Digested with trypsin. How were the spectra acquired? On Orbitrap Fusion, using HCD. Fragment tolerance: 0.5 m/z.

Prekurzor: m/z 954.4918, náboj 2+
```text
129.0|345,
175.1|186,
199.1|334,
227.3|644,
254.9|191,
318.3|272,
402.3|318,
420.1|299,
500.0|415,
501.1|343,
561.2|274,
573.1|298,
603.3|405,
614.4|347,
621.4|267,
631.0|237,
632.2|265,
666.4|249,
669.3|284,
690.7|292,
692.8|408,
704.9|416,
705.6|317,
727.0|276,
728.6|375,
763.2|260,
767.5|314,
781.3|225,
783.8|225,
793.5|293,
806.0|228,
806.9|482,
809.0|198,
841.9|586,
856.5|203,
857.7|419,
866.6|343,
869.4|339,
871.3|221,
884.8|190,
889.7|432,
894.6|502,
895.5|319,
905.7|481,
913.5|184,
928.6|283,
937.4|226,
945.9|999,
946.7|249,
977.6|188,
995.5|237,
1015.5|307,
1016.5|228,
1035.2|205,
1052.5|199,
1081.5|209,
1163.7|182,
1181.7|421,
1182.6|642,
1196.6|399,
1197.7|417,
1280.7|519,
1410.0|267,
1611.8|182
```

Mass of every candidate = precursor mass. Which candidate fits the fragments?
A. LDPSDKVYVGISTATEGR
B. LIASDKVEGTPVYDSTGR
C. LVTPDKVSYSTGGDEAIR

B. Series b and y, matched ions: 2 for A, 15 for B and 3 for C.

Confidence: 99%
Peak annotations:
175.1: y1
199.1: a2
227.3: b2
420.1: y4
704.9: y13^2
806.0: y15^2
841.9: y16^2
856.5: b8
894.6: y8
895.5: y8 M+1
913.5: b9
945.9: prec-H2O^2
977.6: y9-H2O
995.5: y9
1052.5: y10
1163.7: y11-H2O
1181.7: y11
1280.7: y12